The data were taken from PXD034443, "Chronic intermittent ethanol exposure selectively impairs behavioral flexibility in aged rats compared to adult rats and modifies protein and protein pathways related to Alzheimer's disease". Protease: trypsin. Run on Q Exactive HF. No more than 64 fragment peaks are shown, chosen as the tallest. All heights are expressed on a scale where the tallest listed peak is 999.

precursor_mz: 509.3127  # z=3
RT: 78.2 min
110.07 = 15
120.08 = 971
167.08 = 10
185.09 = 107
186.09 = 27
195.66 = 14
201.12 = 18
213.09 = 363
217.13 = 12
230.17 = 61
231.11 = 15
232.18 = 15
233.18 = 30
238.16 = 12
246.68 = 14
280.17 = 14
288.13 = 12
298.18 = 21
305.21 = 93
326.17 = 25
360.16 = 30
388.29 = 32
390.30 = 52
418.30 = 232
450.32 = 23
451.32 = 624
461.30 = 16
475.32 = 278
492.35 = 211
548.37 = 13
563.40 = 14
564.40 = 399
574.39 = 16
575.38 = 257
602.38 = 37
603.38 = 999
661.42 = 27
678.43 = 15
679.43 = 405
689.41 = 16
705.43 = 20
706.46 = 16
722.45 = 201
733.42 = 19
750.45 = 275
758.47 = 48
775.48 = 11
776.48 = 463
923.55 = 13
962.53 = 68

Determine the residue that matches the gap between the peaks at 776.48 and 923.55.
The match is phenylalanine (F): gap 147.07, residue mass 147.07.

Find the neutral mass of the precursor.
1524.916 Da; that is (m/z − 1.00728) times 3.

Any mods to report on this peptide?
Yes. Modification list: a TMTpro tag on the N-terminus and a TMTpro tag on K8.

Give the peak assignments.
451.32  y1+ +K[+304.2071]
564.40  y2+ +I
679.43  y3+ +D
776.48  y4+ +P
923.55  y5+ +F
418.30  b1+ +[+304.2071]-L
475.32  b2+ +G
603.38  b3+ +Q
750.45  b4+ +F
962.53  b6+ +PD
661.42  y3-H2O+
758.47  y4-H2O+
733.42  b4-NH3+
390.30  a1+
575.38  a3+
722.45  a4+
185.09  int. PD-CO
186.09  int. GQ
213.09  int. PD
326.17  int. PDI
360.16  int. FPD
120.08  imm. F
305.21  intact tag

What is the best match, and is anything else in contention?
1. [+304.2071]-LGQFPDIK[+304.2071] - 0.99

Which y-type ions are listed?
y1, y2, y3, y4 and y5.

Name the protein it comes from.
Amphiphysin (Amph, O08838), residues 125 to 132; it is shared, with other genes numbering 1.

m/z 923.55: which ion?
m/z 923.55 is labelled y5+, which refers to the last 5 residues (FPDIK), charge 1+.